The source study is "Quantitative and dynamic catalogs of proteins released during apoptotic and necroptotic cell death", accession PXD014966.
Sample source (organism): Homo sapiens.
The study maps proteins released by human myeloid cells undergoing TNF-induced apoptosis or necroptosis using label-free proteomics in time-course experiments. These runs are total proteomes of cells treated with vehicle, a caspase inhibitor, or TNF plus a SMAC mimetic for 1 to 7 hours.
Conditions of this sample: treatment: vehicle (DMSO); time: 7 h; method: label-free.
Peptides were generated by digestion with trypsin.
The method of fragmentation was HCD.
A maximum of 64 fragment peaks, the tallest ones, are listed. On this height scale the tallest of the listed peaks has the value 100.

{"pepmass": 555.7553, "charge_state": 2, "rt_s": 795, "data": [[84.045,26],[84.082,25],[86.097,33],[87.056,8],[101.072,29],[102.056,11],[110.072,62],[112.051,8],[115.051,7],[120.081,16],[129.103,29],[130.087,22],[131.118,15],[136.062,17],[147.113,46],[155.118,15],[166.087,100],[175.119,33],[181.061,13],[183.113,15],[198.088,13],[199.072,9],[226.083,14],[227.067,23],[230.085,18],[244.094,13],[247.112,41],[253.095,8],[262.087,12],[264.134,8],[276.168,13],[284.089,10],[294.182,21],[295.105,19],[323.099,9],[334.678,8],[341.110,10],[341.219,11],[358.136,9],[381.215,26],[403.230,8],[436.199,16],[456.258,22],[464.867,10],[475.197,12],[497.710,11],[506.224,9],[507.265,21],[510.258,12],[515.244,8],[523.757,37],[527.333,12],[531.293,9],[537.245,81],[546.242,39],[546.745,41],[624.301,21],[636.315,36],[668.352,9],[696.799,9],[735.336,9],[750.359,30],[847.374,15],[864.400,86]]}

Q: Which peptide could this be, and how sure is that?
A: VM[+15.9949]NNVTC[+57.0215]TR - 0.99

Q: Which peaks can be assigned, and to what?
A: 175.119 [y1], 276.168 [y2], 436.199 [y3], 537.245 [y4], 636.315 [y5], 750.359 [y6], 864.400 [y7], 506.224 [y8++], 247.112 [b2], 475.197 [b4], 847.374 [y7-NH3], 497.710 [y8-NH3++], 183.113 [b2-CH4SO], 523.757 [precursor-CH4SO++], 87.056 [Imm-N]

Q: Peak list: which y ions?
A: y1, y2, y3, y4, y5, y6, y7 and y8.